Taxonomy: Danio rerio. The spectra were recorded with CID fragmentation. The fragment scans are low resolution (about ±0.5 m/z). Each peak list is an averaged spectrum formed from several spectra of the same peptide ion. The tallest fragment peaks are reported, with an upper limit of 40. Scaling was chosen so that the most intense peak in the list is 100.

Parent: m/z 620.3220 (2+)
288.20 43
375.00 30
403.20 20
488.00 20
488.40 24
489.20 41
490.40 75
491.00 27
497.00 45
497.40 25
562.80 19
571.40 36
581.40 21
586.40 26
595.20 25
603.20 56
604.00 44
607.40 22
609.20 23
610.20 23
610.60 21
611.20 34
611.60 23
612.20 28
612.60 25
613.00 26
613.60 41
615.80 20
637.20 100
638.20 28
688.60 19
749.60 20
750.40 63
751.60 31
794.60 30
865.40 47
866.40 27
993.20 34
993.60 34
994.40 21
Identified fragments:
m/z 288.20: y2 +LR
m/z 403.20: y3 +D
m/z 637.20: y5 +FS
m/z 750.40: y6 +L
m/z 865.40: y7 +D
m/z 993.20: y8 +Q
m/z 497.40: y8²⁺
m/z 375.00: b3 +VFQ
m/z 603.20: b5 +DL
m/z 488.40: y8-H2O²⁺
m/z 586.40: b5-NH3
m/z 490.40: y4 or b4
m/z 611.20: p-H2O²⁺
m/z 638.20: y5 isotope
m/z 751.60: y6 isotope
m/z 866.40: y7 isotope
Best candidate: VFQDLFSDLR (confidence 0.99)
PTMs: none
Formula: C57H86N14O17
Monoisotopic mass: 1238.6295 Da